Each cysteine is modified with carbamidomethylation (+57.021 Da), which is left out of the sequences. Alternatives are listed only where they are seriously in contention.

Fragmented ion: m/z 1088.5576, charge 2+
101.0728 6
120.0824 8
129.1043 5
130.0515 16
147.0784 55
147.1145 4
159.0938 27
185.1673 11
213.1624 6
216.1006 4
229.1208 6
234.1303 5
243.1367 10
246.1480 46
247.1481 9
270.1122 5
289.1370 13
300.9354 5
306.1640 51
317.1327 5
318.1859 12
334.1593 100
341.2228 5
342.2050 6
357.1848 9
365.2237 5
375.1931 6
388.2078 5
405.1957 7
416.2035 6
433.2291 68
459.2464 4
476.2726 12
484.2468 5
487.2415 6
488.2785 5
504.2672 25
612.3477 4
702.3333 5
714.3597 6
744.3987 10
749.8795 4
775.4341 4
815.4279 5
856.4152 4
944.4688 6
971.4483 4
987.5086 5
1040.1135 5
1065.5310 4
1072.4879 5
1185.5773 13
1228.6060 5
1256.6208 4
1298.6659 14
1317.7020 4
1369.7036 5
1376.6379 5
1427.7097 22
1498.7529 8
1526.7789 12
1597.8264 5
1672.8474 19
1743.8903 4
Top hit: WFVAPGDTIKEDDTLLEVQ (90%)
Monoisotopic mass: 2175.0736 Da; Error: +12.4 ppm; Share of listed intensity explained: 68%; Cleavages seen: 8 of 18; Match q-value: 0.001; Taxon: Carnobacterium maltaromaticum
Peaks accounted for:
334.1593 b2
433.2291 b3
147.0784 y1
306.1640 a2
246.1480 y2
159.0938 immonium W
504.2672 b4
1672.8474 y15
130.0515 y1-17
318.1859 int. FVA
476.2726 a4
243.1367 int. LE
357.1848 y3-18
247.1481 int. FV
120.0824 immonium F
101.0728 immonium Q
342.2050 int. LEV
375.1931 y3
229.1208 y2-17
488.2785 y4
270.1122 int. PGD
987.5086 b9
484.2468 int. PGDTI
856.4152 b8-18
1743.8903 y16
612.3477 int. PGDTIK

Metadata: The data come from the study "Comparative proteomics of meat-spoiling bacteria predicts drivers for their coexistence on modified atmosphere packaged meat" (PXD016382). Protease used: trypsin. The mass spectrometer used was Q Exactive HF-X, with HCD as the fragmentation method.